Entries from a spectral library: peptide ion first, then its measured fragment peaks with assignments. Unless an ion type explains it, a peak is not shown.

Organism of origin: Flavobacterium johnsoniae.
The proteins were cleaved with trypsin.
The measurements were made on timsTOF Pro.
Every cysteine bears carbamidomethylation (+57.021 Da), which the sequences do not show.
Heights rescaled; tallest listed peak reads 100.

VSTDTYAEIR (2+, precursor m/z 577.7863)
288.2030 39 <y2>, 318.1300 13 <int TDT>, 403.1800 16 <b4>,
405.1630 13 <int STDT>, 417.2420 43 <y3>, 471.2570 7 <y4-NH3>,
475.7350 14 <y8-H2O^2>, 486.2210 9 <b5-H2O>, 488.2830 100 <y4>,
519.2480 6 <y9-H2O^2>, 651.3460 75 <y5>, 734.3840 9 <y6-H2O>,
752.3930 66 <y6>, 849.4130 13 <y7-H2O>, 867.4210 46 <y7>,
950.4540 6 <y8-H2O>, 968.4700 41 <y8>, 1055.5050 19 <y9>
Posterior probability: 0.99

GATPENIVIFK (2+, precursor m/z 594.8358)
230.1140 4 <b3>, 407.2700 5 <y3>, 471.7740 4 <y8-NH3^2>,
480.2840 100 <y8^2>, 683.3460 6 <b7>, 733.4610 31 <y6>,
764.3970 8 <b8-H2O>, 862.5070 41 <y7>, 959.5550 71 <y8>,
1042.5940 33 <y9-H2O>, 1060.6040 50 <y9>
Posterior probability: 0.99

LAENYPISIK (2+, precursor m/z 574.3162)
347.2310 18 <y3>, 411.1850 9 <b4-NH3>, 557.3630 100 <y5>,
720.4210 9 <y6>, 816.4630 9 <y7-H2O>, 834.4790 63 <y7>,
871.4210 14 <b8-NH3>, 963.5160 88 <y8>, 1034.5551 49 <y9>
Posterior probability: 0.90

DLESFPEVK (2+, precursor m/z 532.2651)
201.1200 7 <a2>, 227.1030 3 <int PE>, 229.1200 3 <b2>,
243.1320 2 <int LE>, 246.1790 8 <y2>, 326.1730 10 <int PEV>,
358.1640 7 <b3>, 375.2240 5 <y3>, 409.2090 2 <y7-H2O^2>,
427.1890 8 <b4-H2O>, 445.2010 10 <b4>, 454.2710 2 <y4-H2O>,
472.2760 53 <y4>, 574.2560 3 <b5-H2O>, 619.3480 22 <y5>,
689.3030 3 <b6>, 706.3780 73 <y6>, 817.4090 23 <y7-H2O>,
835.4180 100 <y7>
Posterior probability: 0.99

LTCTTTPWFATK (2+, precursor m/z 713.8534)
215.1420 7 <b2>, 597.7770 17 <y10-H2O^2>, 749.3950 31 <y6>,
850.4400 25 <y7>, 951.4970 21 <y8>, 1052.5439 36 <y9>,
1179.5460 10 <b10>, 1212.5740 100 <y10>
Posterior probability: 0.99

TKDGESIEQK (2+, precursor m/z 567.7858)
345.1750 2 <b3>, 508.7550 4 <y9-NH3^2>, 531.2420 4 <b5>,
559.2760 6 <p-NH3^2>, 604.3310 5 <y5>, 715.3510 1 <y6-H2O>,
832.4010 2 <a8>, 860.4020 5 <b8>, 887.4140 2 <y8-H2O>,
905.4190 39 <y8>, 988.4550 2 <b9>, 1033.5229 19 <y9>,
1134.5640 100 <p>
Posterior probability: 0.99